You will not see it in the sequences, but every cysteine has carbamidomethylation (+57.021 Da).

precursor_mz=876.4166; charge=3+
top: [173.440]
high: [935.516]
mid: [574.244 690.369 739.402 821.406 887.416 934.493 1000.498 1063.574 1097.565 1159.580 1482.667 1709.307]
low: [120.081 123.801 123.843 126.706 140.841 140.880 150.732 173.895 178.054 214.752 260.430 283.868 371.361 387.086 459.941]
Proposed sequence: SNEKDLEAIQQNCYLMTAEELK
Conf.: 90%
Formula: C110H179N29O41S2; Theoretical neutral mass: 2626.2255 Da; Explained intensity: 28%; Backbone bonds with an ion: 7 of 21; Protein match: CDK5 regulatory subunit-associated protein 2 (Cdk5rap2, Q8K389); Residues: 494-515; Order not fixed by the main ion series: S1-D5, L6-A8, Q10-C13, T17-K22
Interpreted peaks: 690.369 is y6; 821.406 is y7; 934.493 is y8; 1097.565 is y9; 574.244 is b5; 887.416 is b8; 1000.498 is b9; 1482.667 is y12-NH3

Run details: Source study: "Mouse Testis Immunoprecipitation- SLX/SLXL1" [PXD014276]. Source species: Mus musculus. Recorded for this sample: material: testis lysate; treatment: SLX/SLXL1 antibody immunoprecipitation. Enzyme used for proteolysis: trypsin. These are HCD spectra.